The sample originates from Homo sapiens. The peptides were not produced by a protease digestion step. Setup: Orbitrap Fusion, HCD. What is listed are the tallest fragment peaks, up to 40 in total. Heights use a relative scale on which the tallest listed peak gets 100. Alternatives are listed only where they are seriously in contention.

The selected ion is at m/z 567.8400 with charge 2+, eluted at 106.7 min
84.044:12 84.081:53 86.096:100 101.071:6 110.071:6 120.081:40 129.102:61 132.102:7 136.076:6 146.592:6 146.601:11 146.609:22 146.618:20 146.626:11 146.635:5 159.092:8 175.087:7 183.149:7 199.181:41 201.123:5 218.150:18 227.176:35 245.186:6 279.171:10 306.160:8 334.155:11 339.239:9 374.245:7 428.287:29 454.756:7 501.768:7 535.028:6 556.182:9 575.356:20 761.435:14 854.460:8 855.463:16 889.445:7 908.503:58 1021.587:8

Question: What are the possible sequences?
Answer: ILFWFPLKA (confidence 99%)

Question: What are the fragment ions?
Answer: y2+ (218.15) | y4+ (428.29) | y5+ (575.36) | y6+ (761.44) | y7+ (908.50) | y7++ (454.76) | y8+ (1021.59) | b2+ (227.18) | b3+ (374.25) | y2-NH3+ (201.12) | a2+ (199.18) | int FW-CO (306.16) | int FW (334.16) | int PLK (339.24) | imm K-NH3 (84.08) | imm L/I (86.10) | imm F (120.08) | imm W (159.09)